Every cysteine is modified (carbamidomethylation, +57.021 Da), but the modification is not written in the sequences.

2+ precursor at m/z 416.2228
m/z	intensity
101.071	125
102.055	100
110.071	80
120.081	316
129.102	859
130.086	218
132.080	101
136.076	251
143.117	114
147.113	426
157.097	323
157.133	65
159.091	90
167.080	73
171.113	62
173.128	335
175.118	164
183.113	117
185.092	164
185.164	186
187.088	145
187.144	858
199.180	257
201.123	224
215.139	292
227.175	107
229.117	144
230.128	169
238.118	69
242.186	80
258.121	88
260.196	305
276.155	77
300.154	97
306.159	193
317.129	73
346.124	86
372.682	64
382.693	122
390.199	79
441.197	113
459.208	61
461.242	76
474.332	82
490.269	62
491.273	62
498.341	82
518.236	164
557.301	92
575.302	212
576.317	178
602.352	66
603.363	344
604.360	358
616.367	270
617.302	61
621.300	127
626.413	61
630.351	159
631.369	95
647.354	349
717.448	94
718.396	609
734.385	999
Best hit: PSAGMQLK
Certainty: secure
Also possible: none found
PTMs: none
Molecular formula: C35H62N10O11S
Monoisotopic mass: 830.4320 Da
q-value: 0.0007
Measured neutral mass: 830.431 Da
Order not shown by the fragments: G4-Q6
Matched peaks:
- Q immonium, 101.071
- y1-H2O+, 129.102
- y1-NH3+, 130.086
- y1+, 147.113
- a2+, 157.097
- b2-H2O+, 167.080
- b2+, 185.092
- b3-H2O+, 238.118
- y2-H2O+, 242.186
- y2+, 260.196
- int. GMQ, 317.129
- y5+, 576.317
- y6+, 647.354
- y7+, 734.385

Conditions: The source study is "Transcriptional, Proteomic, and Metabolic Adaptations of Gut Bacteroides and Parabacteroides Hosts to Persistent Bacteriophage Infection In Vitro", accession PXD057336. Digest: trypsin. These are HCD spectra acquired on Orbitrap Exploris 480.